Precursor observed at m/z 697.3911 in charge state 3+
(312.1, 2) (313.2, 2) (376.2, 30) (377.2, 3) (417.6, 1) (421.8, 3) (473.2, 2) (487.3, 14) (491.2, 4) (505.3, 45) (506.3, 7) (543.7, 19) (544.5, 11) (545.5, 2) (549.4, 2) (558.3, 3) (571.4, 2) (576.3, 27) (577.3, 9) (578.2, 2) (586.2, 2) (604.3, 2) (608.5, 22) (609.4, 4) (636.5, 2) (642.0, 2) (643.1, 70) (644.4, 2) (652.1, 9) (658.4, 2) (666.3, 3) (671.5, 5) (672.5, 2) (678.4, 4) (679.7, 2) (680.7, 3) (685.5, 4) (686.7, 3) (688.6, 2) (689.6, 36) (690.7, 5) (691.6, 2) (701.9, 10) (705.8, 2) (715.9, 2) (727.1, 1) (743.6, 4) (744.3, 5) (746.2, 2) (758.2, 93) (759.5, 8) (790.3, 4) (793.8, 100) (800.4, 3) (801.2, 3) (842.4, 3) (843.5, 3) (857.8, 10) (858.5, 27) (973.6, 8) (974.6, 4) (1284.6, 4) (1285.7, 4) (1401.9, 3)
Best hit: [+229.1629]-NELQQMLESVIAEK[+229.1629] (0.99)
PTMs: a TMT 6/10/11-plex tag on the N-terminus and a TMT 6/10/11-plex tag on K14; Formula: C85[13C]8H158N20[15N]2O29S; Calculated mass: 2089.1495 Da; Source protein: Centromere-associated protein E (CENPE, Q02224); Protein's organism: Homo sapiens; Stretches of unproven order: N1-L3
Matched peaks: 793.8 [b12++], 758.2 [b11++], 643.1 [b9-H2O++], 505.3 [y2+], 689.6 [y4+], 376.2 [y1+], 576.3 [y3+], 608.5 [b8++], 543.7 [b7++], 487.3 [y2-H2O+ or b6++], 577.3 [y3+ isotope], 652.1 [b9++], 973.6 [b6+], 506.3 [y2+ isotope], 690.7 [y4+ isotope], 671.5 [y4-H2O+], 1285.7 [b9-NH3+], 1284.6 [b9-H2O+], 974.6 [b6+ isotope], 377.2 [y1+ isotope], 1401.9 [b10+], 842.4 [b5+], 586.2 [b3+], 672.5 [y4-H2O+ isotope]

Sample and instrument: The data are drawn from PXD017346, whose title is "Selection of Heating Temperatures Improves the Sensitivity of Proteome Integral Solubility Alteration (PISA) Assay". In terms of species, the sample is from Homo sapiens. Experimental condition: material: cell line lysate. Protein cleavage by trypsin. Instrument = Orbitrap Fusion; fragmentation = CID. MS2 resolution: low (0.5 m/z tolerance).